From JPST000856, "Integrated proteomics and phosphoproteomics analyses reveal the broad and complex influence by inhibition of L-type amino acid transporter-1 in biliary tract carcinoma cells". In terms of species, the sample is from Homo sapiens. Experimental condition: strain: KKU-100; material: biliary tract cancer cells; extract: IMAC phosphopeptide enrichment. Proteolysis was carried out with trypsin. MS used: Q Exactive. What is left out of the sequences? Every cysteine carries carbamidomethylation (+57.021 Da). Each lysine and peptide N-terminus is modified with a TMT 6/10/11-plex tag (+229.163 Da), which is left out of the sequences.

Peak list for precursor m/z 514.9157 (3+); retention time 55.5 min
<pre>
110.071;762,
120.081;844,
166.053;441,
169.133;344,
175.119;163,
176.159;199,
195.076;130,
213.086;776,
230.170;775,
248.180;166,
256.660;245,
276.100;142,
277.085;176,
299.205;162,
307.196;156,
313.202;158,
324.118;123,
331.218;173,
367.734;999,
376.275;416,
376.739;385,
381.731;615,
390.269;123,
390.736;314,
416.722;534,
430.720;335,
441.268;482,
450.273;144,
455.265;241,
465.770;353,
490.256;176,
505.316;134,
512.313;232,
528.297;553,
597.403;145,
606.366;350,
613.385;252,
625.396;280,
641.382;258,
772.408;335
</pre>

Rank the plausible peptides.
RGS[Phospho]LHFIEQM[Oxidation]
Confidence: near certain, 99%

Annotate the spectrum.
110.071 (imm(H)), 120.081 (imm(F)), 166.053 (y(1)), 230.170 (intact tag), 256.660 (b(3)-H3PO4^2), 276.100 (y(2)-H2O), 277.085 (y(2)-NH3), 313.202 (b(4)-H3PO4^2), 381.731 (b(5)-H3PO4^2), 430.720 (b(5)^2), 455.265 (b(6)-H3PO4^2), 512.313 (b(3)-H3PO4), 625.396 (b(4)-H3PO4)

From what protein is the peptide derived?
Adhesion G-protein coupled receptor G2 (ADGRG2, Q8IZP9), residues 1008 to 1017.

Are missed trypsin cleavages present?
Number missed: 1, directly after R1.